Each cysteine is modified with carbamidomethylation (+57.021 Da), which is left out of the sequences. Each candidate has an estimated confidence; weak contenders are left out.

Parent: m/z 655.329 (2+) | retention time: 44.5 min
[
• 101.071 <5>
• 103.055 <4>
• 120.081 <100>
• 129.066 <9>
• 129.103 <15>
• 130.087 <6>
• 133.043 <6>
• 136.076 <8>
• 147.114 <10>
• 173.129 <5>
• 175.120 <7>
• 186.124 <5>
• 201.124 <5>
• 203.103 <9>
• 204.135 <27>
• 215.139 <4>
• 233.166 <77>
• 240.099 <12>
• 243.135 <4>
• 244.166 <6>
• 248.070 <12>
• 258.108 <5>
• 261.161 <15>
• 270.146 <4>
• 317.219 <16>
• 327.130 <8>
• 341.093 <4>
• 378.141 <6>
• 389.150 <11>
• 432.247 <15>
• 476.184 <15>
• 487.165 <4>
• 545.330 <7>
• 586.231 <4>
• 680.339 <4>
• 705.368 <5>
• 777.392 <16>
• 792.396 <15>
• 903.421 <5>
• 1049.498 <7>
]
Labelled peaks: 147.114: y1, 204.135: y2, 317.219: y3, 432.247: y4, 545.330: y5, 705.368: y6, 792.396: y7, 1049.498: y9, 261.161: b2, 129.103: y1-H2O, 130.087: y1-NH3, 186.124: y2-H2O, 903.421: y8-NH3, 233.166: a2, 215.139: internal IE-CO, 240.099: internal EQ-H2O, 243.135: internal IE, 248.070: internal SC, 258.108: internal EQ, 389.150: internal CID, 476.184: internal SCID, 101.071: imm(Q), 120.081: imm(F), 133.043: imm(C(cam))
Suggested sequence: FIEQSCIDIGK - high, 99%
PTMs: only the fixed ones; Formula: C57H92N14O19S; Calculated monoisotopic mass: 1308.6384 Da; Explained intensity: 80%; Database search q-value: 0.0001

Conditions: Enzymatic digestion was performed using trypsin. Instrument = Q Exactive.